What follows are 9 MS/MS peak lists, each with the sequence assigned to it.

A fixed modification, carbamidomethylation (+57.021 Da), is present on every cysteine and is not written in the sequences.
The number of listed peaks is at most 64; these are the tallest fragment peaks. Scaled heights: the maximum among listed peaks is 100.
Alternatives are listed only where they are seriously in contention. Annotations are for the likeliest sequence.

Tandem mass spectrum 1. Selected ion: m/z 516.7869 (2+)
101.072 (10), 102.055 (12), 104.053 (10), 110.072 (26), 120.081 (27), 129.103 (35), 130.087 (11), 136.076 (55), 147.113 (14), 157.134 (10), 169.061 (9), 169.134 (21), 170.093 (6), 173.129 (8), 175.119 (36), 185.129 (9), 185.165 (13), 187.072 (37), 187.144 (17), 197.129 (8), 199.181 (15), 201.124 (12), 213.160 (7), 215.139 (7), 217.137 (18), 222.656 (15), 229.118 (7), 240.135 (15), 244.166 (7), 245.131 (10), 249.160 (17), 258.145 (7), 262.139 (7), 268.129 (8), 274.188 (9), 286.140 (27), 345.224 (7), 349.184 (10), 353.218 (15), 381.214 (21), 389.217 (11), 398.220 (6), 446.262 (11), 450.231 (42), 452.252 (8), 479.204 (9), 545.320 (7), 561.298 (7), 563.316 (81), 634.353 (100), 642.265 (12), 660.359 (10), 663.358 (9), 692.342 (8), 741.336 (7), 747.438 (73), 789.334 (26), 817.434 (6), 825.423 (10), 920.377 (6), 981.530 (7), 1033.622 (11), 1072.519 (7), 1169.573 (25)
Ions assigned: y1 at 175.119; y3 at 349.184; y4 at 450.231; y5 at 563.316; y6 at 634.353; y7 at 747.438; b2 at 187.072; b3 at 286.140; b2-H2O at 169.061; b3-H2O at 268.129; b4-H2O at 381.214; b5-H2O at 452.252; a1 at 102.055; a3 at 258.145; internal LA-CO at 157.134; internal LA at 185.129; internal VL-CO at 185.165; internal LT-CO at 187.144; internal LT-H2O at 197.129; internal VL at 213.160; internal LT at 215.139
Assignment: EGVLALTSSR
Confidence: 99%
Monoisotopic mass: 1031.5611 Da
Measured neutral mass: 1031.559 Da

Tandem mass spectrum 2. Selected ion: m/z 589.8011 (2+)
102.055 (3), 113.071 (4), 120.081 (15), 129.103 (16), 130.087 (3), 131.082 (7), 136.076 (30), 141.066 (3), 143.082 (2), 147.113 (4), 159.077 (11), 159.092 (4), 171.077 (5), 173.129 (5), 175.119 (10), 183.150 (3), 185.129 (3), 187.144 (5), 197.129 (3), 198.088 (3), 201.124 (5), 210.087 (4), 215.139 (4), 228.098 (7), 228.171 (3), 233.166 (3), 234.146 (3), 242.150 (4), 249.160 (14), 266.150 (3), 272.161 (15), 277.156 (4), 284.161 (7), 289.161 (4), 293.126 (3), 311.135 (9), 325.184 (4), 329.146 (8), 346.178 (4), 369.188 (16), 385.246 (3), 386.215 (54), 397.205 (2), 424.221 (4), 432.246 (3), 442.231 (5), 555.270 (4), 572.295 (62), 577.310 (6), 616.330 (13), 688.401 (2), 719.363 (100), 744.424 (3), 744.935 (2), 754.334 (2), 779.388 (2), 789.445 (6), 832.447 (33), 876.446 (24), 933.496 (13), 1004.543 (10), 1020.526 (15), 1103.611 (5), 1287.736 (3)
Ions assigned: y1 at 175.119; y2 at 289.161; y3 at 386.215; y4 at 572.295; y5 at 719.363; y6 at 832.447; y7 at 933.496; y8 at 1020.526; b2 at 159.077; y3-NH3 at 369.188; y4-NH3 at 555.270; b2-H2O at 141.066; b3-H2O at 228.098; b4-H2O at 329.146; b5-H2O at 442.231; a2 at 131.082; internal TL-CO at 187.144; internal TL-H2O at 197.129; internal TL at 215.139; immonium F at 120.081; immonium W at 159.092
Assignment: GTSTLFWPNR
Confidence: 99%
Monoisotopic mass: 1177.5880 Da
Measured neutral mass: 1177.588 Da

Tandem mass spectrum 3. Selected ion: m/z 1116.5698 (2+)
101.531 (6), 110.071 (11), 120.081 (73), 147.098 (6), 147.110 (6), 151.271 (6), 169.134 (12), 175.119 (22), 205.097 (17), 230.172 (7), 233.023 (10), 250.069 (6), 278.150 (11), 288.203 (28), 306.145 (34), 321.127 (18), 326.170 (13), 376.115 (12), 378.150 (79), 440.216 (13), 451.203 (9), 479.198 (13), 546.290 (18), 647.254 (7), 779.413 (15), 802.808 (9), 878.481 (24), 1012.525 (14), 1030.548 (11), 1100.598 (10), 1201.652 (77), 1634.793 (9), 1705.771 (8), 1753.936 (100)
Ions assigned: y1 at 175.119; y2 at 288.203; y4 at 546.290; y9 at 1100.598; y10 at 1201.652; y13 2+ at 779.413; y15 at 1753.936; b2 at 321.127; b3 at 378.150; b4 at 479.198; y8-NH3 at 1012.525; a4 at 451.203; internal FG at 205.097; internal FGT at 306.145; internal PVE at 326.170; internal PVEN at 440.216; immonium F at 120.081
Assignment: (ac)-MFGTPVENLTANQIKEELR
Confidence: 99%
Monoisotopic mass: 2231.1256 Da
Measured neutral mass: 2231.125 Da

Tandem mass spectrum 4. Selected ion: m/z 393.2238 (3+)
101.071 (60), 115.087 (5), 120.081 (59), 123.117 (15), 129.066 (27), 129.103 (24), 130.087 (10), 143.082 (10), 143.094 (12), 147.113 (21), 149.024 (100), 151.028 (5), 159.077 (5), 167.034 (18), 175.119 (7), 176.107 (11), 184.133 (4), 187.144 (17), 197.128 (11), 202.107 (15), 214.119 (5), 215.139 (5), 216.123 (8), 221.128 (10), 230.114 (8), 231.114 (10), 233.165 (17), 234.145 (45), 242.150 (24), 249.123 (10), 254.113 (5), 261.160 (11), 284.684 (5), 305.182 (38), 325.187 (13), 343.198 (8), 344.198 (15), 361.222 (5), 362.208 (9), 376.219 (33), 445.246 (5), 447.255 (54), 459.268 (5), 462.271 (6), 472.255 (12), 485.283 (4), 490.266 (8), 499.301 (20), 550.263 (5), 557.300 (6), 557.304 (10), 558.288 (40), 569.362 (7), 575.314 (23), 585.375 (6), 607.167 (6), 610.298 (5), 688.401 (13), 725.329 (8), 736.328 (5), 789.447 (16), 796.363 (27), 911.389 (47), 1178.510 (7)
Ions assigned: y1 at 147.113; y2 at 234.145; y3 at 305.182; y4 at 376.219; y5 at 447.255; y6 at 575.314; y7 at 688.401; y8 at 789.447; b2 at 129.066; b3 at 242.150; b5 at 490.266; y1-H2O at 129.103; y1-NH3 at 130.087; y6-H2O at 557.304; y6-NH3 at 558.288; b5-H2O at 472.255; a2 at 101.071; a5 at 462.271; internal AA-CO at 115.087; internal AA at 143.082; internal AS at 159.077; internal TL-CO at 187.144; internal TL-H2O at 197.128; internal AAA at 214.119; internal TL at 215.139; internal FT-CO at 221.128; internal AAS at 230.114; internal FT-H2O at 231.114; internal LF-CO at 233.165; internal FT at 249.123; internal LF at 261.160; internal TLQ-H2O at 325.187; internal TLQ at 343.198; internal LFT-H2O at 344.198; internal LFT at 362.208; immonium F at 120.081
Assignment: GALFTLQAAASK
Confidence: 99%
Monoisotopic mass: 1176.6503 Da
Measured neutral mass: 1176.650 Da

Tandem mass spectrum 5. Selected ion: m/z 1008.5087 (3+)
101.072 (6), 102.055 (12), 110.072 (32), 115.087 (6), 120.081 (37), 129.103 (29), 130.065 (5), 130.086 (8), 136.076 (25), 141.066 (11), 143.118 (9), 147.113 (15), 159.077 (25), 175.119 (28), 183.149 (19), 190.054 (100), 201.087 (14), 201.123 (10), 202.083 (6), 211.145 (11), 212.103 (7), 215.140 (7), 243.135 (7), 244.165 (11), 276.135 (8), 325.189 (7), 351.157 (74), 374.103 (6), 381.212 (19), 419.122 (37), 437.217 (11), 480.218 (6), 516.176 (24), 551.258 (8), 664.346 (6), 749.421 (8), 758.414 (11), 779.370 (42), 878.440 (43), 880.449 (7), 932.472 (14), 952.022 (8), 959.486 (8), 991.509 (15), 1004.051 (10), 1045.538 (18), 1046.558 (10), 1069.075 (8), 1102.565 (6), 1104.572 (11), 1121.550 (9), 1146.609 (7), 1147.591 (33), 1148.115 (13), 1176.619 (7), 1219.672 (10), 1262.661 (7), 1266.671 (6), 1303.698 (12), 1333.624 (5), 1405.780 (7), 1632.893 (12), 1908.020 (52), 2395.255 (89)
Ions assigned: y1 at 147.113; y3 at 381.212; y7 at 749.421; y12 at 1219.672; y14 at 1405.780; y16 at 1632.893; y18 at 1908.020; y19 2+ at 1004.051; y22 2+ at 1147.591; y23 at 2395.255; b1 at 190.054; b3 at 419.122; b4 at 516.176; y1-H2O at 129.103; y1-NH3 at 130.086; internal SA-H2O at 141.066; internal SA at 159.077; internal PL-CO at 183.149; internal AE at 201.087; internal IS at 201.123; internal NS at 202.083; internal PL at 211.145; internal NP at 212.103; internal LT at 215.140; internal FQ at 276.135; immonium Q at 101.072; immonium E at 102.055; immonium F at 120.081
Assignment: (ac)-M(ox)DNPLTSAEVFQLNSVSGGLRPGTISFK
Confidence: 90%
Monoisotopic mass: 3022.5070 Da
Measured neutral mass: 3022.504 Da

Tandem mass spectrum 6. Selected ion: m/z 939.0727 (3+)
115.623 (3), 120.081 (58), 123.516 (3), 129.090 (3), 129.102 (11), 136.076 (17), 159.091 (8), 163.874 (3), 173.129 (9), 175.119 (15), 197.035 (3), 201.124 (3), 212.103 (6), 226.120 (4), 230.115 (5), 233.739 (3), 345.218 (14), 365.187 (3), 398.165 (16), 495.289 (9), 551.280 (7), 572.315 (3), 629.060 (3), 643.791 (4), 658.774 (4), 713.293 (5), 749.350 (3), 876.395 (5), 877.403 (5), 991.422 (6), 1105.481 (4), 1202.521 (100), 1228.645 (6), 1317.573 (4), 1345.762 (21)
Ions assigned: y1 at 175.119; y3 at 345.218; y7 at 876.395; y8 at 991.422; y9 at 1105.481; y10 at 1202.521; y11 2+ at 658.774; b2 at 201.124; a2 at 173.129; internal NP at 212.103; internal PQ at 226.120; internal PQGD at 398.165; immonium F at 120.081; immonium Y at 136.076; immonium W at 159.091; y7 13C at 877.403
Assignment: SLPQGDWEEYFFNPNDQCNEGLR
Confidence: 90%
Monoisotopic mass: 2814.1980 Da
Measured neutral mass: 2814.196 Da

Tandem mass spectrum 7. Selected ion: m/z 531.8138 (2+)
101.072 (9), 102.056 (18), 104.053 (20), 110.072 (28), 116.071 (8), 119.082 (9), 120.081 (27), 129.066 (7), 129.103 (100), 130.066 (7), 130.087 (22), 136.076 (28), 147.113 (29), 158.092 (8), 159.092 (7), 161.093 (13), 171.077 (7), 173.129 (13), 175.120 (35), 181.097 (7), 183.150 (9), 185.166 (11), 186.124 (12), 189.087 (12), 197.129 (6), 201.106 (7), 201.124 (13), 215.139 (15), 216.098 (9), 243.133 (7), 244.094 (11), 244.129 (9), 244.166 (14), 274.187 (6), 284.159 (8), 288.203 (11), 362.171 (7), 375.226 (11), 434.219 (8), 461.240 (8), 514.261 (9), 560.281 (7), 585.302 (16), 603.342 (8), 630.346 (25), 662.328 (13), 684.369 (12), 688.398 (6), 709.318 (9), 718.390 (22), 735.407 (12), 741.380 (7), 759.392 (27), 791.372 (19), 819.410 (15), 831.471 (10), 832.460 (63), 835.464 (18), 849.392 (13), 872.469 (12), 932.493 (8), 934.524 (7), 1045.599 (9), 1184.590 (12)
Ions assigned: y1 at 147.113; y3 at 375.226; y7 at 835.464; y8 at 934.524; b6 at 688.398; y1-H2O at 129.103; y1-NH3 at 130.087; immonium E at 102.056; immonium F at 120.081
Assignment: KVFDVVVEK
Confidence: 90%
Monoisotopic mass: 1061.6121 Da
Measured neutral mass: 1061.613 Da

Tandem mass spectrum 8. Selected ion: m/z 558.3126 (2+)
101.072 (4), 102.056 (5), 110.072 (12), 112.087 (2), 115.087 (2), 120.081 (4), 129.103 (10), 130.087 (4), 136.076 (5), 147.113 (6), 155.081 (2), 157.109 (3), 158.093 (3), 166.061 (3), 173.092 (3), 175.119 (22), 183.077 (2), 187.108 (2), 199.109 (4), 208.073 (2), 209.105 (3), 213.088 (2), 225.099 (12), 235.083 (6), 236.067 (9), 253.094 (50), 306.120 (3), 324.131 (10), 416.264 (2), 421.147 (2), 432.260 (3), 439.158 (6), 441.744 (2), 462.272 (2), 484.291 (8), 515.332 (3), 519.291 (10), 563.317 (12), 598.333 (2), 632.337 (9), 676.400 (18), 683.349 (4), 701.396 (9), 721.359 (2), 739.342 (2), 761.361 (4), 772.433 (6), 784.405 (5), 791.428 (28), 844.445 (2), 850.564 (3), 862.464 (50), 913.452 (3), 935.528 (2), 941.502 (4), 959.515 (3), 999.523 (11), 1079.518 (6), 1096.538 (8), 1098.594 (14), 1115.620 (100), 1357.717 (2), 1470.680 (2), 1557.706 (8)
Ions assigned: y1 at 175.119; y5 at 632.337; y8 at 959.515; b4 at 484.291; b5 at 598.333; b8 at 941.502; y1-H2O at 157.109; y1-NH3 at 158.093; prec at 1115.620; immonium E at 102.056; immonium R-NH3 at 112.087
Assignment: RVIDNLTER
Confidence: 90%
Monoisotopic mass: 1114.6095 Da
Measured neutral mass: 1114.611 Da

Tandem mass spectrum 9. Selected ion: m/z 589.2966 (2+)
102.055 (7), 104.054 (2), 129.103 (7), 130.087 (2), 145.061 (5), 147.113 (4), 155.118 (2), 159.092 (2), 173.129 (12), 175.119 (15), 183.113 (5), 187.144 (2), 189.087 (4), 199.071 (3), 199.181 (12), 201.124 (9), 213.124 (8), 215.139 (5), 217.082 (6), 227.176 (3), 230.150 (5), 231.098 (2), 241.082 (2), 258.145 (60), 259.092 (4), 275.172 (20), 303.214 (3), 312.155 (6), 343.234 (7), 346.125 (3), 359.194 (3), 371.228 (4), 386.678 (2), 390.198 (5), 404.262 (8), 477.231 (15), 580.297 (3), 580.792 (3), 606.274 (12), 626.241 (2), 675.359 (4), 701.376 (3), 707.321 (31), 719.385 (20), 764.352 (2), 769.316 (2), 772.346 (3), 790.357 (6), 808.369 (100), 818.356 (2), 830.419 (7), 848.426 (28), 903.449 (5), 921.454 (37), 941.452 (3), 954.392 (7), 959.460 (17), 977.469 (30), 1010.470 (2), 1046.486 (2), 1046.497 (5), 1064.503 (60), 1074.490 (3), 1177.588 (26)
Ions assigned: y1 at 175.119; y2 at 303.214; y3 at 404.262; y5 at 719.385; y6 at 848.426; y7 at 977.469; y8 at 1064.503; b2 at 201.124; y5-H2O at 701.376; y6-H2O at 830.419; y7-H2O at 959.460; y8-H2O at 1046.486; b2-H2O at 183.113; b3-H2O at 312.155; a2 at 173.129; prec-H2O 2+ at 580.297; prec at 1177.588; internal SEE at 346.125; immonium E at 102.055; immonium W at 159.092
Assignment: LSEEEWTKR
Confidence: 99%
Monoisotopic mass: 1176.5775 Da
Measured neutral mass: 1176.579 Da

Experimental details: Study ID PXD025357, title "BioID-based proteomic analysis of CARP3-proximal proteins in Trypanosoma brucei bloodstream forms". Source species: Trypanosoma brucei. The digesting enzyme was trypsin. Data acquired on Q Exactive. Processing: isotope clusters collapsed and converted to charge 1; other peaks left as measured.